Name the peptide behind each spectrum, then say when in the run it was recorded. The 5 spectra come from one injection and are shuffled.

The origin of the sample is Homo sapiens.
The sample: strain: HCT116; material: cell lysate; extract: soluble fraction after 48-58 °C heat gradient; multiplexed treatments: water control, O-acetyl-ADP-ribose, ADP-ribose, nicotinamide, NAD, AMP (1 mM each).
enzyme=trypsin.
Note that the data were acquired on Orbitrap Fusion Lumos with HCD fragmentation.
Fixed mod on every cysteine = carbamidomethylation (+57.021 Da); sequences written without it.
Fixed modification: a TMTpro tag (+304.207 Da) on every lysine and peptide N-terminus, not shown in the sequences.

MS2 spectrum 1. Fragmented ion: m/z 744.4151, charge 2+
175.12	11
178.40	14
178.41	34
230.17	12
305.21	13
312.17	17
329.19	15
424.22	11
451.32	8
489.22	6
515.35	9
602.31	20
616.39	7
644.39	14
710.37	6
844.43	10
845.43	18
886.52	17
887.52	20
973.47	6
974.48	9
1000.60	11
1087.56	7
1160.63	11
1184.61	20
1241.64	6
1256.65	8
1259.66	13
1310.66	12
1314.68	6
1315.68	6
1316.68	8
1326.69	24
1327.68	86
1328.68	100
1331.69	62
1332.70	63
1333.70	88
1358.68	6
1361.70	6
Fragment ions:
mz,ion
175.12,y1 +R
329.19,y3 +PG
489.22,y4 +C
602.31,y5 +L
844.43,y7 +LE
973.47,y8 +E
515.35,b2 +PL
644.39,b3 +E
886.52,b5 +LE
312.17,y3-NH3
616.39,a3
305.21,intact tag
Sequence: PLELELCPGR (prob. 0.99)
RT (min): 57.8

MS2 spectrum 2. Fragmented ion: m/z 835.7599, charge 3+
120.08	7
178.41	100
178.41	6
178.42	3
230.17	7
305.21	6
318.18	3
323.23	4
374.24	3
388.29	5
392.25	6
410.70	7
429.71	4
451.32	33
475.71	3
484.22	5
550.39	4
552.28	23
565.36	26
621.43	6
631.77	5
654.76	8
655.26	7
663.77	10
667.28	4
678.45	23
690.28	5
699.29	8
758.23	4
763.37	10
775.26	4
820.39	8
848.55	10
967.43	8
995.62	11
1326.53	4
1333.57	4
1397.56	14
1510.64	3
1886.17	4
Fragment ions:
mz,ion
451.32,y1 +K
565.36,y2 +N
678.45,y3 +L
848.55,y5 +GI
995.62,y6 +F
392.25,b1 +S
552.28,b2 +C
763.37,b4 +PN
820.39,b5 +G
967.43,b6 +M(ox)
1326.53,b9 +EDD
1397.56,b10 +A
1510.64,b11 +I
1333.57,b10-CH4SO
318.18,internal IFG
120.08,immonium F
305.21,intact tag
Sequence: SCPNGM(ox)EDDAIFGILNK (prob. 0.99)
RT (min): 81.9

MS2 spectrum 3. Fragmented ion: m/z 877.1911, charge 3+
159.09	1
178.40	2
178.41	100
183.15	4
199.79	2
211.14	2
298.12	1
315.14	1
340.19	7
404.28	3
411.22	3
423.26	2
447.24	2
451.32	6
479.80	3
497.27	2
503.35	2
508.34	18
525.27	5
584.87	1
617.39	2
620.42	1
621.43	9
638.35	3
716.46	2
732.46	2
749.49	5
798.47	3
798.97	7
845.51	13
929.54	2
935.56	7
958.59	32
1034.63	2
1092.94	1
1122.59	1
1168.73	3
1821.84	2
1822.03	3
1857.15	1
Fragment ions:
mz,ion
451.32,y1 +K
508.34,y2 +G
621.43,y3 +L
749.49,y4 +Q
935.56,y5 +W
1034.63,y6 +V
404.28,b1 +V
503.35,b2 +V
617.39,b3 +N
716.46,b4 +V
845.51,b5 +E
958.59,b6 +L
1168.73,b8 +PI
732.46,y4-NH3
183.15,internal LP-CO
211.14,internal LP
315.14,internal WQ
340.19,internal ELP
411.22,internal PIEA
525.27,internal PIEAN
638.35,internal PIEANL
159.09,immonium W
Sequence: VVNVELPIEANLVWQLGK (prob. 0.99)
RT (min): 88.2

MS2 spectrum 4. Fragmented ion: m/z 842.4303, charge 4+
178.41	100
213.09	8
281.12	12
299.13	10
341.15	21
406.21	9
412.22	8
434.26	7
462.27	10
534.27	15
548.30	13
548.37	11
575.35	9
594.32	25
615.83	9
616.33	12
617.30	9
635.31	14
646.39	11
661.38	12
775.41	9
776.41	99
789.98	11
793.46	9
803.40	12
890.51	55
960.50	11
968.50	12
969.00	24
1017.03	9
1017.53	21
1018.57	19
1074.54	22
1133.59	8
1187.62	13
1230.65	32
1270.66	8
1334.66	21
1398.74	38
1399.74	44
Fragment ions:
mz,ion
462.27,y4
575.35,y5 +L
646.39,y6 +A
793.46,y7 +F
890.51,y8 +P
1018.57,y9 +Q
1133.59,y10 +D
1230.65,y11 +P
615.83,y11 2+
1398.74,y13 +PA
968.50,y18 2+
1017.03,y19 2+ +P
434.26,b1 +E
548.30,b2 +N
661.38,b3 +L
776.41,b4 +D
960.50,b6 +PS
1074.54,b7 +N
1187.62,b8 +L
1334.66,b9 +M(ox)
1270.66,b9-CH4SO
213.09,internal DP
281.12,internal PSN-H2O
299.13,internal PSN
341.15,internal PDQ
406.21,internal PPPN
412.22,internal PSNL
534.27,internal PPPNQ
635.31,internal PPPNQT
616.33,y11 2+ isotope
969.00,y18 2+ isotope
1399.74,y13 isotope
Sequence: ENLDPSNLM(ox)PPPNQTPAPDQPFALSTVR (prob. 0.99)
RT (min): 68.6

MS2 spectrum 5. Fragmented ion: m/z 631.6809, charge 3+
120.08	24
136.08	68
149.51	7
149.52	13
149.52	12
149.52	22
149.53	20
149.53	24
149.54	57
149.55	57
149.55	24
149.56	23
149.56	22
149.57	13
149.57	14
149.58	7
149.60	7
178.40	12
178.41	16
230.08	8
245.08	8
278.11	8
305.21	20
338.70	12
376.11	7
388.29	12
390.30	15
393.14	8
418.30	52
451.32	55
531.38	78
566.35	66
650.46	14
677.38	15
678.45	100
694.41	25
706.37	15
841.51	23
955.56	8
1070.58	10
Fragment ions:
mz,ion
451.32,y1 +K
566.35,y2 +D
694.41,y3 +Q
418.30,b1 +I
531.38,b2 +L
678.45,b3 +F
841.51,b4 +Y
955.56,b5 +N
1070.58,b6 +D
677.38,y3-NH3
338.70,y3-H2O 2+
390.30,a1
650.46,a3
230.08,internal ND
245.08,internal DE
278.11,internal YN
393.14,internal YND
120.08,immonium F
136.08,immonium Y
305.21,intact tag
Sequence: ILFYNDEQDK (prob. 0.99)
RT (min): 55.7